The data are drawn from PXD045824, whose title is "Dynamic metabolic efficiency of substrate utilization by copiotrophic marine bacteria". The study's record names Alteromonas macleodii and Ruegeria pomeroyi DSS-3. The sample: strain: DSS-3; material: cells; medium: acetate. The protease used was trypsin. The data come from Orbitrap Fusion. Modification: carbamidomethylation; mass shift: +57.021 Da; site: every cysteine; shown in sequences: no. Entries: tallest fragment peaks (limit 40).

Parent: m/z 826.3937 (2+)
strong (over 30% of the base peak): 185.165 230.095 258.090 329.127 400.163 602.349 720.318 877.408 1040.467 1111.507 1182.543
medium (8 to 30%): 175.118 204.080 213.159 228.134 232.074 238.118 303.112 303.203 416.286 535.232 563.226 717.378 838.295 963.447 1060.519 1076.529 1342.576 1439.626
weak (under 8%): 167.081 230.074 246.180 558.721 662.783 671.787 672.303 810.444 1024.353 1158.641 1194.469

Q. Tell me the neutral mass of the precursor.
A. The calculation (m/z − 1.00728) × 2 returns 1650.773 Da.

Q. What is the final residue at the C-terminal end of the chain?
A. K, that is, lysine.

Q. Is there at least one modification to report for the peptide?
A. Yes. Modification(s): deamidation on N9.

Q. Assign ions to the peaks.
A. [(246.180, "y2 +VK"), (303.203, "y3 +G"), (416.286, "y4 +L"), (602.349, "y6 +GE"), (717.378, "y7 +N[Deamidated]"), (877.408, "y8 +C"), (1040.467, "y9 +Y"), (1111.507, "y10 +A"), (1182.543, "y11 +A"), (1342.576, "y12 +C"), (671.787, "y12++"), (1439.626, "y13 +P"), (720.318, "y13++"), (213.159, "b2 +VL"), (662.783, "y12-H2O++"), (185.165, "a2"), (204.080, "internal CA-CO"), (230.095, "internal PC-CO"), (232.074, "internal CA"), (258.090, "internal PC"), (303.112, "internal CAA"), (329.127, "internal PCA"), (400.163, "internal PCAA"), (563.226, "internal PCAAY")]

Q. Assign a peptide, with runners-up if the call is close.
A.
  VLPCAAYCN[Deamidated]GELGVK [0.99]